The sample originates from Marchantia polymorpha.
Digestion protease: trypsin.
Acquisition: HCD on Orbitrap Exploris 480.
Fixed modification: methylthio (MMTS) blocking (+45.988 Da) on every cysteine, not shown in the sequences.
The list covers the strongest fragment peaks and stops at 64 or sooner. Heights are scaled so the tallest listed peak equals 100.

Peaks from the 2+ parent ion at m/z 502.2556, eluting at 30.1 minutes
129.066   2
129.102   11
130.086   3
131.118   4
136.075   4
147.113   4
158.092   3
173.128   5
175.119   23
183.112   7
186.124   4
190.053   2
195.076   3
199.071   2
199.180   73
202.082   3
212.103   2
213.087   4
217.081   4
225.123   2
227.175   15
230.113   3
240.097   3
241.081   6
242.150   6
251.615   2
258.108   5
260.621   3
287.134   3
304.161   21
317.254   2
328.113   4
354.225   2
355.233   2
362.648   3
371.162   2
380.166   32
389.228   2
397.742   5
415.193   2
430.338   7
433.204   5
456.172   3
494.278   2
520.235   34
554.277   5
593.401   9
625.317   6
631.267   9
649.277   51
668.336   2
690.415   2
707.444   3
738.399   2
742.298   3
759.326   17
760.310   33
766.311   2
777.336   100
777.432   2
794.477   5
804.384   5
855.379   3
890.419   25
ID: LLQESEER (0.99)
Modifications: none | Monoisotopic mass: 1002.4982 Da | Bonds covered: 7 of 7 | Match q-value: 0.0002 | Residues the ladder does not order: none
Annotation: 158.092 [y1-NH3+], 175.119 [y1+], 199.071 [int(ES-H2O)], 199.180 [a2+], 217.081 [int(ES)], 227.175 [b2+], 230.113 [int(QE-CO)], 240.097 [int(QE-H2O)], 242.150 [int(LQ)], 251.615 [y4-H2O++], 258.108 [int(QE)], 260.621 [y4++], 287.134 [y2-NH3+], 304.161 [y2+], 355.233 [b3+], 380.166 [y6-H2O++], 415.193 [y3-H2O+], 433.204 [y3+], 520.235 [y4+], 554.277 [b5-NH3+], 631.267 [y5-H2O+], 649.277 [y5+], 759.326 [y6-H2O+], 760.310 [y6-NH3+], 777.336 [y6+], 890.419 [y7+]